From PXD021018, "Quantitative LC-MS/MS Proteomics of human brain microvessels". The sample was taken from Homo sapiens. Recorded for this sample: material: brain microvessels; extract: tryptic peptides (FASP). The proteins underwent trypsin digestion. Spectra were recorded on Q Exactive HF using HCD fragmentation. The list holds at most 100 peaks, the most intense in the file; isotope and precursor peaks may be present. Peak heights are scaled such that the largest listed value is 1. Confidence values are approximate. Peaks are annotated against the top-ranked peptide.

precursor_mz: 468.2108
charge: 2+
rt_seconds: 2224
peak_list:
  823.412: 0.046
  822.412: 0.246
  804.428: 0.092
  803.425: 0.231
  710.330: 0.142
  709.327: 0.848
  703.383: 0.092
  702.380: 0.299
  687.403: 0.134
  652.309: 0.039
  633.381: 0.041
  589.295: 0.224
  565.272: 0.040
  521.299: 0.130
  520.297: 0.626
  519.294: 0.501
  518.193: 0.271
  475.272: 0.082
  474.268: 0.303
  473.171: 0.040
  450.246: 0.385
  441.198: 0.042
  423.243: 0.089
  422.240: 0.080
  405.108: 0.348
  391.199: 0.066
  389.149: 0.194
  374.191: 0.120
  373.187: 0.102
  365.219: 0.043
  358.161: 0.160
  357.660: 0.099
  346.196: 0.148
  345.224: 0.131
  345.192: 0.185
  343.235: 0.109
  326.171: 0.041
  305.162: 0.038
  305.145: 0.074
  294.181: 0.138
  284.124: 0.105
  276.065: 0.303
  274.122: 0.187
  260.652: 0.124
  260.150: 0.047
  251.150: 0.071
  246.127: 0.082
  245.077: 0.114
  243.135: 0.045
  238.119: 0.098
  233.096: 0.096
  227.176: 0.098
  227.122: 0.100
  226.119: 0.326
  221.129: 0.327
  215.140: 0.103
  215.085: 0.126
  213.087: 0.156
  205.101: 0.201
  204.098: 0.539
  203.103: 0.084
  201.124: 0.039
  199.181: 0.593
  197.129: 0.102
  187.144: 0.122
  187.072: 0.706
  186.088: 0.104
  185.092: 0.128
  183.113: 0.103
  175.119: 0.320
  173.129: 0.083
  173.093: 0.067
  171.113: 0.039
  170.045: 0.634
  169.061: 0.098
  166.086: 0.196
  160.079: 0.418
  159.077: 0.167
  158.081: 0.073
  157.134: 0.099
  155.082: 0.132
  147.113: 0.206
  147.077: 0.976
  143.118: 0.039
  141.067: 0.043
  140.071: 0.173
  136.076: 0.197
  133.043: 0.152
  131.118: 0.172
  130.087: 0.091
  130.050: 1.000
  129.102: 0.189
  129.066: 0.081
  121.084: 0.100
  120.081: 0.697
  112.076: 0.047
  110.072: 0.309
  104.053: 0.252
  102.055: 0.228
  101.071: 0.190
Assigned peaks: y1-NH3 = 130.050, y1 = 147.077, y2-NH3 = 187.072, y2 = 204.098, int(C(cam)DE) = 405.108, b4 = 518.193, E immonium = 102.055, y2 isotope = 205.101, b3 = 389.149, Q immonium = 101.071, b2 = 274.122, int(DEL) = 358.161, C(cam) immonium = 133.043, y2-H2O = 186.088, a2 = 246.127, y1-H2O = 129.066, y3 = 305.145
Best match: LC(cam)DELTGQ, near certain
Molecular formula: C37H62N10O16S; Theoretical neutral mass: 934.4066 Da; Precursor error: +0.5 ppm; Matched intensity: 28%; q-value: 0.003; Source protein: Laminin subunit alpha-5 (LAMA5, O15230); Organism: Homo sapiens; Termini: one end was not made by the enzyme